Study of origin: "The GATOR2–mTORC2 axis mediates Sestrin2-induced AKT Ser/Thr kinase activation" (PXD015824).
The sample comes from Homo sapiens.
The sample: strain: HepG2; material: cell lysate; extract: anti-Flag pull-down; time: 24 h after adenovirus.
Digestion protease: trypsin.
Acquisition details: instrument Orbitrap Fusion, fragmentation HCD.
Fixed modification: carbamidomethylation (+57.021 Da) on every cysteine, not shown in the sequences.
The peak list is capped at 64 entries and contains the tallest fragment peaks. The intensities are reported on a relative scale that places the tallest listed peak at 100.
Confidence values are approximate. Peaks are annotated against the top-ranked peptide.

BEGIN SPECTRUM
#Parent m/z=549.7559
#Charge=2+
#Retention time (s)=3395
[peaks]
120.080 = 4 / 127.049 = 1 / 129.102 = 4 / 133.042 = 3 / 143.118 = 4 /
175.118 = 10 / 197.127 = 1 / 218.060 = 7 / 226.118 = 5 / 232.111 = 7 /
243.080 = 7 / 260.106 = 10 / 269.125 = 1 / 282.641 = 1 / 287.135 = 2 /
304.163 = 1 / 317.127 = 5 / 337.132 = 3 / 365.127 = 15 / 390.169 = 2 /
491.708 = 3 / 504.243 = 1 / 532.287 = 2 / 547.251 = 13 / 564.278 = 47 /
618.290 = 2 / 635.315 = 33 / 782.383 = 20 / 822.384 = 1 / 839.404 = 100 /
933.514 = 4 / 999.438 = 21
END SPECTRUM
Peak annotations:
175.118	y1 +R
304.163	y2 +E
564.278	y4 +PY
282.641	y4 2+
635.315	y5 +A
782.383	y6 +F
839.404	y7 +G
999.438	y8 +C
260.106	b2 +VC
317.127	b3 +G
287.135	y2-NH3
547.251	y4-NH3
618.290	y5-NH3
822.384	y7-NH3
491.708	y8-NH3 2+
232.111	a2
218.060	internal-CG
365.127	internal-CGF
390.169	internal-PYE
120.080	immonium F
133.042	immonium C(cam)
What it could be:
* VCGFAPYER (99%)
PTMs: only the fixed ones; Formula: C49H71N13O14S; Precursor mass error: +0.8 ppm; Matched intensity: 90%; Cleavages seen: 7 of 8; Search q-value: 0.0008; Source protein: Large ribosomal subunit protein eL36 (RPL36, Q9Y3U8); Species: Homo sapiens; Specificity: one end was not made by the enzyme